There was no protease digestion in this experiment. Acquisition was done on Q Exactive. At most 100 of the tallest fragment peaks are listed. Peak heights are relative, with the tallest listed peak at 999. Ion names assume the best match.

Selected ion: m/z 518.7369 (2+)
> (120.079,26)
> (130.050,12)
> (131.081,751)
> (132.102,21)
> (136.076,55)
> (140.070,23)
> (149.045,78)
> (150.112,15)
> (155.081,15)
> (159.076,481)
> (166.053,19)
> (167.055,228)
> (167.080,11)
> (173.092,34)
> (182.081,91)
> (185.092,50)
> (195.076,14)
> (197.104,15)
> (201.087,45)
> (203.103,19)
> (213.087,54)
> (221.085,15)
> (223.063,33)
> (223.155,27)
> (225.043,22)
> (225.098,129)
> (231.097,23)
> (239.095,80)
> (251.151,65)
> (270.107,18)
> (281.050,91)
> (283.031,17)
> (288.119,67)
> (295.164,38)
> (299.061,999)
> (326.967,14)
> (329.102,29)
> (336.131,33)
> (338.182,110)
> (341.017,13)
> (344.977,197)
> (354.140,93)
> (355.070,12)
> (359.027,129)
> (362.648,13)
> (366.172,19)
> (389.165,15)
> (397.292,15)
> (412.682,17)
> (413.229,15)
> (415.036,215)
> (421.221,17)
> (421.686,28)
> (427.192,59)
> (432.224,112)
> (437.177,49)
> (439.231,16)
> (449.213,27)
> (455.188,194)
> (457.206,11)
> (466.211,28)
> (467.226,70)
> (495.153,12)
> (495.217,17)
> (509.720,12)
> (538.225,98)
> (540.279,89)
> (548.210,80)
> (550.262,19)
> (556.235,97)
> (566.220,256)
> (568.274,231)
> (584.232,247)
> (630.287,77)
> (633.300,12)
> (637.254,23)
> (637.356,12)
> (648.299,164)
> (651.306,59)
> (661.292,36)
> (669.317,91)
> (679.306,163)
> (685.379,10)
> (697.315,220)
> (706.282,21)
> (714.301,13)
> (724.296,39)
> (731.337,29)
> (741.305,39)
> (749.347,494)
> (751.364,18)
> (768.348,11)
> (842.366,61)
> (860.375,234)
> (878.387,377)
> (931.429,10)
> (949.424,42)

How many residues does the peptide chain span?
It contains 9 residues.

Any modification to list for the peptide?
The answer is no.

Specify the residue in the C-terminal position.
Tyrosine (Y).

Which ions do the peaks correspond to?
182.081 → y1 +Y
295.164 → y2 +I
432.224 → y3 +H
648.299 → y5 +ES
749.347 → y6 +T
878.387 → y7 +E
949.424 → y8 +A
159.076 → b2 +SA
288.119 → b3 +E
389.165 → b4 +T
630.287 → y5-H2O
731.337 → y6-H2O
366.172 → y6-H2O(2+)
860.375 → y7-H2O
466.211 → y8-H2O(2+)
270.107 → b3-H2O
362.648 → b7-H2O(2+)
131.081 → a2
336.131 → internal ESH-H2O
338.182 → internal SHI
354.140 → internal ESH
455.188 → internal TESH
467.226 → internal ESHI
136.076 → imm(Y)

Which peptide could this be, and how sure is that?
SAETESHIY (0.99)

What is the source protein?
Transmembrane reductase CYB561D2 (CYB561D2, O14569), residues 4 to 12.

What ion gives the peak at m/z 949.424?
The peak at m/z 949.424 belongs to y8, i.e. the last 8 residues (AETESHIY), charge 1+.

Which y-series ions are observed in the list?
y1, y2, y3, y5, y6, y7 and y8.